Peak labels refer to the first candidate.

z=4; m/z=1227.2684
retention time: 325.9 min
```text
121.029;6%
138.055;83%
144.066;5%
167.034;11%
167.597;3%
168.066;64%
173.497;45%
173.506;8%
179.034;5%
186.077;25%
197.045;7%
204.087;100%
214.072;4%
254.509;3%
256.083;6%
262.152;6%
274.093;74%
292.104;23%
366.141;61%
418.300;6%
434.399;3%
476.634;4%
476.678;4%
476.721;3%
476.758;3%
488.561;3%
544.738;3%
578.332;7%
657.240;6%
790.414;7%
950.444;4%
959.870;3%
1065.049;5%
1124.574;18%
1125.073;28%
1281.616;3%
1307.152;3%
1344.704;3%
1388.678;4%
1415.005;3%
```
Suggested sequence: no peptide assigned

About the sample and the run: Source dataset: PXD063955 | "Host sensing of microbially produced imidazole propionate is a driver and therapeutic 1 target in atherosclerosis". The sample derives from Mus musculus. Proteolysis was carried out with trypsin. Acquisition: HCD on Orbitrap Fusion.